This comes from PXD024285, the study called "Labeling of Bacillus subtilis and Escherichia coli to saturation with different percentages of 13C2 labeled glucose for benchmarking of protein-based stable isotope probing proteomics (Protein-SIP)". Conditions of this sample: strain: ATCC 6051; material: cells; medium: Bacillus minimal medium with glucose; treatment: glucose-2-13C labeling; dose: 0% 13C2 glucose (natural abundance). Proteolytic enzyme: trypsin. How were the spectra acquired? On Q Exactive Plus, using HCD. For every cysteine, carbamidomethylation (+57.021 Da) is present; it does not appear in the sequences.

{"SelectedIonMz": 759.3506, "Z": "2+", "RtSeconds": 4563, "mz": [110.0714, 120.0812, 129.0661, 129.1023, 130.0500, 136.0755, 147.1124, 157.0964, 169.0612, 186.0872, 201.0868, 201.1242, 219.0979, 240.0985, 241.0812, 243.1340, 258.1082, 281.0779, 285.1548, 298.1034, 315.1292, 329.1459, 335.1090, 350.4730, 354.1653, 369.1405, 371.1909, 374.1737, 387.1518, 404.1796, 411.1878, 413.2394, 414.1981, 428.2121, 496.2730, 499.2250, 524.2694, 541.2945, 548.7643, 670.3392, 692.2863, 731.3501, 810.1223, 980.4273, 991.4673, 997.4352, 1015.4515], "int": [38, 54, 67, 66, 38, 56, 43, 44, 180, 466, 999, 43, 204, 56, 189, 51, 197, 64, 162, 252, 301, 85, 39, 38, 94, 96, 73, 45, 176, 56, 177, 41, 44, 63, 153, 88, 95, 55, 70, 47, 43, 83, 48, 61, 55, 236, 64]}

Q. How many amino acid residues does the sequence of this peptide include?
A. 14 amino acid residues.

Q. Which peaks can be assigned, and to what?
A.
mz,ion
219.0979,y(2) +EA
404.1796,y(4) +GQ
258.1082,b(2) +QE
371.1909,b(3) +L
428.2121,b(4) +G
541.2945,b(5) +I
670.3392,b(6) +E
1015.4515,b(9) +DET
201.0868,y(2)-H2O
329.1459,y(3)-H2O
387.1518,y(4)-NH3
240.0985,b(2)-H2O
241.0812,b(2)-NH3
354.1653,b(3)-NH3
411.1878,b(4)-NH3
524.2694,b(5)-NH3
997.4352,b(9)-H2O
129.1023,int(VG-CO)
157.0964,int(VG)
186.0872,int(GQ)
201.1242,int(TV)
243.1340,int(EL)
285.1548,int(VGQ)
315.1292,int(GQE)
413.2394,int(ELGI)
414.1981,int(VGQE)

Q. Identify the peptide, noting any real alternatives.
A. QELGIEDETVGQEA
Estimated confidence: near certain

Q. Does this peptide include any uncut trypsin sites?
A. Zero.

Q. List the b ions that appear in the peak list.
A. b2, b3, b4, b5, b6 and b9.